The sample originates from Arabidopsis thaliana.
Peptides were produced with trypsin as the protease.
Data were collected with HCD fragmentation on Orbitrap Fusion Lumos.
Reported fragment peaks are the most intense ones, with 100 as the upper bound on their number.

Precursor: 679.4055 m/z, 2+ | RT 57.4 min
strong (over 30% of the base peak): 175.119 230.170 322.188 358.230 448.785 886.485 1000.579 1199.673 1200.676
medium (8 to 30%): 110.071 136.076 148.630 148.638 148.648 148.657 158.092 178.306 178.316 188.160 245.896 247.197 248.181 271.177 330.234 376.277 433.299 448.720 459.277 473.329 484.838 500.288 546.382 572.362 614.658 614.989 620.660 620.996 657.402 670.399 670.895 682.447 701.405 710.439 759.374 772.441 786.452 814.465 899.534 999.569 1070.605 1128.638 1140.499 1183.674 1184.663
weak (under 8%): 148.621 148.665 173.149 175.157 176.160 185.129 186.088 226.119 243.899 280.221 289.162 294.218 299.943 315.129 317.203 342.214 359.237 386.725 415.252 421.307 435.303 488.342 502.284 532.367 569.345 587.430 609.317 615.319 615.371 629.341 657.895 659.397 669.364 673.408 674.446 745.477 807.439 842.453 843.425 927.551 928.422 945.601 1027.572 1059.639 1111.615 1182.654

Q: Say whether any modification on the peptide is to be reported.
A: Modified: yes (a TMT 6/10/11-plex tag on the N-terminus).

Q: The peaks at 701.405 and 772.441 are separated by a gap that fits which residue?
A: The spacing comes out at 71.036. That corresponds to alanine (A), residue mass 71.037.

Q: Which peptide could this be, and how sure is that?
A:
1) (tmt)-QTIEANLALR: 0.99

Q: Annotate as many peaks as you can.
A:
230.170	tag ion
886.485	b6
175.119	y1
1000.579	y9
358.230	b1
701.405	b4
657.402	y6
459.277	b2
999.569	b7
330.234	a1
572.362	b3
772.441	b5
1070.605	b8
899.534	y8
271.177	y2-NH3
670.895	parent-NH3(2+)
670.399	parent-H2O(2+)
786.452	y7
158.092	y1-NH3
569.345	y5-NH3
342.214	y3-NH3
315.129	internal EAN
359.237	y3
673.408	a4

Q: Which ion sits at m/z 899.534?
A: The peak at m/z 899.534 is y8: the last 8 residues (IEANLALR), charge 1+.